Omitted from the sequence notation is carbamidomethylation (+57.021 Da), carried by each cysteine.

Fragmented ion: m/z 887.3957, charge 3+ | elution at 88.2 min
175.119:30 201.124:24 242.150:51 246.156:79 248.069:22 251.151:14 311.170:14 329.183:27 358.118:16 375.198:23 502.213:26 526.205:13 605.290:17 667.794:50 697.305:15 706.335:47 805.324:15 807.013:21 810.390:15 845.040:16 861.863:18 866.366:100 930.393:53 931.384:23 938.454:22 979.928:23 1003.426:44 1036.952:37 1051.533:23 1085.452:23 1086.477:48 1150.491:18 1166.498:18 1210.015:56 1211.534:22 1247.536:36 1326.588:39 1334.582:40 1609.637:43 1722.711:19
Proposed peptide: GAISCVNVHICDSPFHCTTEEAR
Conf.: 0.99
Close rivals: none found
Elemental formula: C109H170N34O38S3; Precursor mass error: +2.8 ppm; Share of listed intensity explained: 90%; Measured neutral mass: 2659.165 Da
Peaks accounted for:
y7 866.366
y2 246.156
y20 2+ 1210.015
y15 2+ 930.393
b3 242.150
y11 2+ 667.794
y18 2+ 1086.477
y6 706.335
y8 1003.426
y13 1609.637
y11 1334.582
b12 1326.588
y17 2+ 1036.952
y10 1247.536
y1 175.119
b4 329.183
y8 2+ 502.213
IS internal 201.124
y3 375.198
y16 2+ 979.928
b10 1051.533
b9 938.454
SC internal 248.069
y20 3+ 807.013
y14 1722.711
y9 1150.491
y14 2+ 861.863
y19 2+ 1166.498
y5 605.290
y13 2+ 805.324
b4-H2O 311.170
HI internal 251.151
HICD internal 526.205

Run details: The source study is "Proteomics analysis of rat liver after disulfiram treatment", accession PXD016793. The biological material was derived from Rattus norvegicus. Sample conditions: strain: Sprague-Dawley; material: liver; treatment: disulfiram; dose: 100 mg/kg body weight; medium: standard diet; time: 12 weeks. The protease here was trypsin. Spectra from Q Exactive, fragmentation method HCD.